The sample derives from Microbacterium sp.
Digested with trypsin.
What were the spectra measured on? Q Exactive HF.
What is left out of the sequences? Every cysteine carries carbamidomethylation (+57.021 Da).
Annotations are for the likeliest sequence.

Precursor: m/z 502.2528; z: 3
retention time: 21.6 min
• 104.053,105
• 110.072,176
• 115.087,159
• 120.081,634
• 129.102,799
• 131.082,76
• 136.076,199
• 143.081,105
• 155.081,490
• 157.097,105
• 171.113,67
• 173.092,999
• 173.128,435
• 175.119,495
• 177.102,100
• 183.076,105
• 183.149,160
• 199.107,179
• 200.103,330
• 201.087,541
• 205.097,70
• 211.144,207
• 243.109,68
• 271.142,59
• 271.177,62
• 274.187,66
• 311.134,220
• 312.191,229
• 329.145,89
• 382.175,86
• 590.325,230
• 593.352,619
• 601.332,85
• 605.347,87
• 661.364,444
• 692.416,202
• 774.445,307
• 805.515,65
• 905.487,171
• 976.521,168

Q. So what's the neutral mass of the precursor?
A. The value is 1503.737 Da, the product of (m/z − 1.00728) and 3.

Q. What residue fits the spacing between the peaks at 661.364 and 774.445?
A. The interval measures 113.081 and matches leucine or isoleucine (L/I), residue mass 113.084.

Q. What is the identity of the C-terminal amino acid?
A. Arginine, i.e. R.

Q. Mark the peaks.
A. y1 +R = 175.119, y5 = 590.325, y6 +A = 661.364, y7 +I = 774.445, y8 +M = 905.487, y9 +A = 976.521, b2 +AE = 201.087, b2-H2O = 183.076, a2 = 173.092, int AQA = 271.142, int EAQ-H2O = 311.134, int EAQ = 329.145, immonium M = 104.053

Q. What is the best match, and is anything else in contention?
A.
#1 AEEAQAMIASEAKR (0.99)

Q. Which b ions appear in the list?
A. b2.

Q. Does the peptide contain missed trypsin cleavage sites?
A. Total missed: 1 (after K13).

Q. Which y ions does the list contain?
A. y1, y5, y6, y7, y8 and y9.

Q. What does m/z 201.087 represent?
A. Assignment for m/z 201.087: b2, i.e. the first 2 residues (AE), charge 1+.